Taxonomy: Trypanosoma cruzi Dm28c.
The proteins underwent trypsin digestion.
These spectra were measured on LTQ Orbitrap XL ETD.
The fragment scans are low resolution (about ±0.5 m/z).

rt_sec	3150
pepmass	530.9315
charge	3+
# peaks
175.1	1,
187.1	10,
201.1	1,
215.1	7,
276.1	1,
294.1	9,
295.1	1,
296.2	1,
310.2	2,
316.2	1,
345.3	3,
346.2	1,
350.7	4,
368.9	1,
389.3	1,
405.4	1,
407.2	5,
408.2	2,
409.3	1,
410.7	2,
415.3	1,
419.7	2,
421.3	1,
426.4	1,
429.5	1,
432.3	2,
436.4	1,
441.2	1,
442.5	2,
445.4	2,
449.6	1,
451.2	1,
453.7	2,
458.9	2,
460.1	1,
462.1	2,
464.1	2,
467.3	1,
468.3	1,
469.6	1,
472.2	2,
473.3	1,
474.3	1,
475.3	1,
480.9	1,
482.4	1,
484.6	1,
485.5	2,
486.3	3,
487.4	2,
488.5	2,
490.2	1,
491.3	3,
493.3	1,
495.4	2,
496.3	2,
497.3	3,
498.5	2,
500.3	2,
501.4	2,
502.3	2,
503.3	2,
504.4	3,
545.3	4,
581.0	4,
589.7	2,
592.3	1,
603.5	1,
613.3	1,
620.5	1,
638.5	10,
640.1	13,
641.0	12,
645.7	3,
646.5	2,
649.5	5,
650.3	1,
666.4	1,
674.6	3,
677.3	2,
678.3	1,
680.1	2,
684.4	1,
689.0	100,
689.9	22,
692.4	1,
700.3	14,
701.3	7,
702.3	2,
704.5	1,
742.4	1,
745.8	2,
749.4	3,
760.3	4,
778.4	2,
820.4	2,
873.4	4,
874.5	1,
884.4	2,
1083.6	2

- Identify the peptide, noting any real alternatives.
  TLTDEFAIPHGDFK
How sure: near certain
Close rivals: none

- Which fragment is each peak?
  689.0: y12(2+); 700.3: y6; 640.1: b12-H2O(2+); 638.5: y11(2+); 187.1: a2; 294.1: y2; 701.3: y6+i; 215.1: b2; 407.2: y7(2+); 649.5: b12(2+); 760.3: b7-H2O; 581.0: y10(2+); 350.7: y6(2+); 873.4: b8-H2O; 778.4: b7; 874.5: b8-H2O+i